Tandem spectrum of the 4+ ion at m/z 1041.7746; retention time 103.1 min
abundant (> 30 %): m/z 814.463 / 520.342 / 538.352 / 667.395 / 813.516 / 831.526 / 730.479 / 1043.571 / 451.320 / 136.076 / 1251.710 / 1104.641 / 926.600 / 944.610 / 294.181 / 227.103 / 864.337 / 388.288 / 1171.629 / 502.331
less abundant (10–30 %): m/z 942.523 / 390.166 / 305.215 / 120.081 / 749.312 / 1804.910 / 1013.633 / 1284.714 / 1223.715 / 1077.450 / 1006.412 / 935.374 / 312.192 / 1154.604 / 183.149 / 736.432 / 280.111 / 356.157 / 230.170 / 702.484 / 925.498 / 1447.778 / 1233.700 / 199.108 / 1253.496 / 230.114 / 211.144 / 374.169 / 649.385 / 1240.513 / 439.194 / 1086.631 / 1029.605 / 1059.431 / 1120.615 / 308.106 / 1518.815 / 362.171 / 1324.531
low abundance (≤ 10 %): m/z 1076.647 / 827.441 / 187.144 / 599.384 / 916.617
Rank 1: K(tmtpro)SPLTIC(cam)FPEYPGSNTYEDAAAYIQTQFESK(tmtpro) (almost certain)
Modifications: a TMTpro tag on K1, carbamidomethylation on C7 and a TMTpro tag on K31 | Mass error: -0.0 ppm | Bonds covered: 16 of 30 | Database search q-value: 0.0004 | Measured neutral mass: 4163.069 Da | Stretches of unproven order: K1-S2, P3-L4, P9-A21
Annotated peaks:
451.320	y1+
538.352	y2+
667.395	y3+
814.463	y4+
942.523	y5+
1043.571	y6+
1171.629	y7+
1284.714	y8+
1447.778	y9+
1518.815	y10+
520.342	b2+
730.479	b4+
831.526	b5+
944.610	b6+
1104.641	b7+
1251.710	b8+
649.385	y3-H2O+
925.498	y5-NH3+
1154.604	y7-NH3+
502.331	b2-H2O+
599.384	b3-H2O+
813.516	b5-H2O+
926.600	b6-H2O+
1086.631	b7-H2O+
1233.700	b8-H2O+
702.484	a4+
916.617	a6+
1076.647	a7+
1223.715	a8+
183.149	int PL-CO
199.108	int PE-CO
211.144	int PL
227.103	int PE
230.114	int QT
280.111	int C(cam)F-CO
294.181	int PLT-H2O
308.106	int C(cam)F
312.192	int PLT
356.157	int PGSN
374.169	int FPE
390.166	int PEY
120.081	immonium F
136.076	immonium Y
305.215	cleaved tag

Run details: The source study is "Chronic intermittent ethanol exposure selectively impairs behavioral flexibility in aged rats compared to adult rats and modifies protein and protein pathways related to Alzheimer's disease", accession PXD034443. Species sampled: Rattus norvegicus. The sample: material: hippocampus; time: young adult (8 weeks old at start); tmt mix: ethanol gavage and water gavage rats; fraction: 4. Cleavage enzyme: trypsin. Acquisition instrument: Q Exactive HF.